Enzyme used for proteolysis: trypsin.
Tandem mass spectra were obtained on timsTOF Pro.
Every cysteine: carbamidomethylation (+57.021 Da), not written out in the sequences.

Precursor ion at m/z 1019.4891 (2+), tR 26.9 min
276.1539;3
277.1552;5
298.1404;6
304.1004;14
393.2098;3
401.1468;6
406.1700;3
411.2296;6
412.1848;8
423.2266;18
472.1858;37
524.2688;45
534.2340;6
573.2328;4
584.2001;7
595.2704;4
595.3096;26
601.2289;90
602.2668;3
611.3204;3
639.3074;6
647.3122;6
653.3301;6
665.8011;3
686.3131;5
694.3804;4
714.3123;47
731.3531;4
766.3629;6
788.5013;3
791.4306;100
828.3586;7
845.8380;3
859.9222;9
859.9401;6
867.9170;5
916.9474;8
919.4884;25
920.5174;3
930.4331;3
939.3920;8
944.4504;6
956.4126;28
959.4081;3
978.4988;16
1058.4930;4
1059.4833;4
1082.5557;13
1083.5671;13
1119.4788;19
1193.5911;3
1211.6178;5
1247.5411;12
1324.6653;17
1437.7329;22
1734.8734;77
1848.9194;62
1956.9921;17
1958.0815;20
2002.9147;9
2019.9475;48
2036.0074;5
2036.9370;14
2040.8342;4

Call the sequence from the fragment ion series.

Precursor m/z 1019.4891 at 2+ works out to 2036.964 Da neutral mass.

Stepping through the y ions from the C-terminus, beginning from water plus a proton (19.018):
y2 276.1539: +257.1361 = maybe A + W, or E + K, or R + T; order not shown
y3 423.2266: +147.0727 = F
y4 524.2688: +101.0422 = T
y5 595.3096: +71.0408 = A
y6 694.3804: +99.0708 = V
y7 791.4306: +97.0502 = P
y8 919.4884: +128.0578 = Q
y9 1082.5557: +163.0673 = Y
y11 1324.6653: +242.1096 = maybe E + L/I, or N + Q; order not shown
y12 1437.7329: +113.0676 = L/I
y(n) 1734.8734: +297.1405 = unidentified residues
y(n) 1848.9194: +114.0460 = N
Step from the last y ion to MH+: 189.05 = M(+15.99) with the terminal +42.01

b ladder (N-terminus first), start = proton (1.007):
b(n) 304.1004: +303.0931 = unidentified residues
b(n) 401.1468: +97.0464 = P
b(n) 472.1858: +71.0390 = A
b(n) 601.2289: +129.0431 = E
b(n) 714.3123: +113.0834 = L/I
b(n) 828.3586: +114.0463 = N
b(n) 956.4126: +128.0540 = Q
b(n) 1119.4788: +163.0662 = Y
b(n) 1247.5411: +128.0623 = Q

Putting the steps together: [Acetyl]-M[Oxidation]NPAELNQYQPVATF{257.1361}. This is not a full sequence. I and L are not distinguished.

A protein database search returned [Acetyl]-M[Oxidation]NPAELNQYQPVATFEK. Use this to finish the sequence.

Gap 257.1361 -> EK (257.138)
Peptide mass: 2036.951 Da (calculated).

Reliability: high
Peak assignments:
* 791.4306 = y7
* 601.2289 = b5
* 1734.8734 = y15
* 1848.9194 = y16
* 714.3123 = b6
* 524.2688 = y4
* 472.1858 = b4
* 956.4126 = b8
* 595.3096 = y5
* 919.4884 = y8
* 1437.7329 = y12
* 1119.4788 = b9
* 423.2266 = y3
* 1324.6653 = y11
* 304.1004 = b2
* 1082.5557 = y9
* 1083.5671 = y9 13C
* 1247.5411 = b10
* 939.3920 = b8-NH3
* 412.1848 = int(NPAE)
* 828.3586 = b7
* 584.2001 = b5-NH3
* 401.1468 = b3
* 298.1404 = int(PAE)
* 653.3301 = int(PAELNQ)
* 534.2340 = int(NQYQ)
* 573.2328 = a5
* 694.3804 = y6
* 1193.5911 = y10-NH3
* 276.1539 = y2
* 406.1700 = int(NQY)